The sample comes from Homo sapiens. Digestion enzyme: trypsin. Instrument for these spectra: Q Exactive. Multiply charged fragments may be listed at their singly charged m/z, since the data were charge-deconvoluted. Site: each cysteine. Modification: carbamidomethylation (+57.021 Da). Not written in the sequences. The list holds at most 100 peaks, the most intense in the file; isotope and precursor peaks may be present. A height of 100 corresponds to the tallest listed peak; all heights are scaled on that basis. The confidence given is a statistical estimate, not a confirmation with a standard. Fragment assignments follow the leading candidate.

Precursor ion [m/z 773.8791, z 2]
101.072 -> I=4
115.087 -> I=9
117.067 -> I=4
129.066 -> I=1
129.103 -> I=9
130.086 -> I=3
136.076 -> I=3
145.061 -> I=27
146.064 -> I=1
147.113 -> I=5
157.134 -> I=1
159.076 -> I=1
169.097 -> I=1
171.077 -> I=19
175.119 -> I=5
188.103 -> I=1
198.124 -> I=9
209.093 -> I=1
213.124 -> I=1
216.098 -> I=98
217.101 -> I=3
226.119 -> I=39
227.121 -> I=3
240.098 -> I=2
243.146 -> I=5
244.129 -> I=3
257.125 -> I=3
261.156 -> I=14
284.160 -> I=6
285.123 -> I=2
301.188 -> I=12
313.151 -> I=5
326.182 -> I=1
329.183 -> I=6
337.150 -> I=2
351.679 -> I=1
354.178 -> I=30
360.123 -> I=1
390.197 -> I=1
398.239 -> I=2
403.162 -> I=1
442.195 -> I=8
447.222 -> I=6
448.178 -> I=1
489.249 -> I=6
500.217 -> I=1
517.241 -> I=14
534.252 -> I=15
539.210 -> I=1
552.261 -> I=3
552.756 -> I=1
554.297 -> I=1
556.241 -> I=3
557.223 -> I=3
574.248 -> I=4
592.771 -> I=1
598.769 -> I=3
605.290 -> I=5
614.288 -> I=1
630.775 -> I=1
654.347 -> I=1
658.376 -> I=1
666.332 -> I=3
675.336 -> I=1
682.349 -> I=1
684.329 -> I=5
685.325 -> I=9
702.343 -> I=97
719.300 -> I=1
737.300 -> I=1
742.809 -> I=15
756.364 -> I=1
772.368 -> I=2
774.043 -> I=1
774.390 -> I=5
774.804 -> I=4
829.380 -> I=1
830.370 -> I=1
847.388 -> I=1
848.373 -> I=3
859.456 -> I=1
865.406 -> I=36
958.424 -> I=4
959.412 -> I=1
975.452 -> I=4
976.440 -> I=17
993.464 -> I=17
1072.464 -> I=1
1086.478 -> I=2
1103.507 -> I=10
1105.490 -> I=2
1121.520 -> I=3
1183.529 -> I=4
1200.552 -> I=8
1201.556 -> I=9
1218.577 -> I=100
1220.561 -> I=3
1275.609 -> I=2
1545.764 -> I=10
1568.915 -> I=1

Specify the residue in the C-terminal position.
K (lysine).

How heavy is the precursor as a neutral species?
The value is 1545.744 Da, the product of (m/z − 1.00728) and 2.

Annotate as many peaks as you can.
101.07 (Q immonium) | 117.07 (a2) | 129.07 (GA internal) | 129.10 (y1-H2O) | 130.09 (y1-NH3) | 136.08 (Y immonium) | 145.06 (b2) | 146.06 (b2 isotope) | 147.11 (y1) | 159.08 (AS internal) | 169.10 (PA internal) | 188.10 (a3) | 198.12 (PQ-CO internal) | 216.10 (b3) | 217.10 (b3 isotope) | 226.12 (PQ internal) | 227.12 (PQ internal isotope) | 243.15 (y2-H2O) | 244.13 (y2-NH3) | 257.13 (QQ internal) | 261.16 (y2) | 301.19 (a4) | 313.15 (PASG internal) | 329.18 (b4) | 351.68 (y7 2+) | 354.18 (PQQ internal) | 390.20 (y3) | 442.20 (PASGE internal) | 447.22 (y4) | 517.24 (PQQY internal) | 534.25 (y5) | 552.26 (y10-H2O 2+) | 552.76 (y10-NH3 2+) | 554.30 (b6) | 556.24 (PASGEN internal) | 605.29 (y6) | 666.33 (y12 2+) | 682.35 (b7) | 684.33 (y7-H2O) | 702.34 (y7) | 847.39 (y8-H2O) | 848.37 (y8-NH3) | 865.41 (y8) | 975.45 (y9-H2O) | 976.44 (y9-NH3) | 993.46 (y9) | 1103.51 (y10-H2O) | 1121.52 (y10) | 1201.56 (y11-NH3) | 1218.58 (y11)

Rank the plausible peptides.
SGALPQQYPASGENK
ID confidence: firm

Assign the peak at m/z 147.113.
Ion: y1. m/z: 147.113. Corresponds to the last residue (K), charge 1+.